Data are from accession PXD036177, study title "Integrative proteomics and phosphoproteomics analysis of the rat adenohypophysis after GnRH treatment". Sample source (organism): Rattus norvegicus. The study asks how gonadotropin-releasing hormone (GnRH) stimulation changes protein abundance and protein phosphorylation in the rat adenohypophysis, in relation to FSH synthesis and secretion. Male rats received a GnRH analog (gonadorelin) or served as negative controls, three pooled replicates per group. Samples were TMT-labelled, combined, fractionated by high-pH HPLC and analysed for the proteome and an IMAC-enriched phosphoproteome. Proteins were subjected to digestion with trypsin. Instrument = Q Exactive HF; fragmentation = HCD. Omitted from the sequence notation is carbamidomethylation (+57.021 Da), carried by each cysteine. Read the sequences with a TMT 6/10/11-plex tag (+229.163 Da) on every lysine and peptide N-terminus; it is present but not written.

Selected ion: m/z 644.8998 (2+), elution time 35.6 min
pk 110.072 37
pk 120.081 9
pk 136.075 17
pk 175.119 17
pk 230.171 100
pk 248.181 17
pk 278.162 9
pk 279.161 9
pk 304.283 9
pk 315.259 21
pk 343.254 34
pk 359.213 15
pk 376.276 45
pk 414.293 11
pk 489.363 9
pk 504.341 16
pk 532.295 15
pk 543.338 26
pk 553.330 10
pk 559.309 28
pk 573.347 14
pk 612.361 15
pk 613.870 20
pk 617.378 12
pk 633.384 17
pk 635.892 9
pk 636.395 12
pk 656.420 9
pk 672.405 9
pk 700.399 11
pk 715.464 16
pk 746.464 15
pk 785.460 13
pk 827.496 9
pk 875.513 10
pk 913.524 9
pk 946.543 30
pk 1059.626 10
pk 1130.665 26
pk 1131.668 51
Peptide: LAELEQK (0.50) or IAEIEQK (0.50)
Measured neutral mass: 1287.785 Da
Assigned peaks (first sequence):
intact tag	230.17
a1	315.26
b1	343.25
y1	376.28
b2	414.29
y2	504.34
b3	543.34
y3	633.38
precursor-H2O++	635.89
precursor-NH3++	636.40
b4	656.42
y4	746.46
b5	785.46
y5	875.51
b6	913.52
y6	946.54